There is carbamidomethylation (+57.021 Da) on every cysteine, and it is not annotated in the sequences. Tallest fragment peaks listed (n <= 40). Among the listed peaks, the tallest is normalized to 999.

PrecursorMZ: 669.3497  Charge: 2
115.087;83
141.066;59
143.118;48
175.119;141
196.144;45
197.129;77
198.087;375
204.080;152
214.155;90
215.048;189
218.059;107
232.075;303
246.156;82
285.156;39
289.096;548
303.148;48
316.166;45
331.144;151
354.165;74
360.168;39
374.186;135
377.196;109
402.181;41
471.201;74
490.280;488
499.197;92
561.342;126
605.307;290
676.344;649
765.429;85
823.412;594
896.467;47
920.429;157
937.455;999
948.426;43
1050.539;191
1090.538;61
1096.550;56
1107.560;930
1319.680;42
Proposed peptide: QIEAMGFPAFVK
Certainty: probable, 90%
Also possible: none
Mods: none | Formula: C63H96N14O16S | Theoretical neutral mass: 1336.6849 Da | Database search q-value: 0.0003 | Order taken from the database: Q1-I2, E3-A4, G6-F7, P8-K12
Annotation:
214.155 → a2
354.165 → b3-NH3
561.342 → y5
765.429 → y7
896.467 → y8
1096.550 → y10

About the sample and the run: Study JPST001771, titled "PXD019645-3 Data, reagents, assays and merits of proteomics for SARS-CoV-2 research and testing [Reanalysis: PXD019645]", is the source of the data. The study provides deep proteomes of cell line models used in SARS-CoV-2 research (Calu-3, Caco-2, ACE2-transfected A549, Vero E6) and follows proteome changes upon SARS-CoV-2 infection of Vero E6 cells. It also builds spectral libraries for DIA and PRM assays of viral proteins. The sample: material: cells. The peptides come from proteins digested with trypsin. The instrument was Orbitrap Fusion Lumos.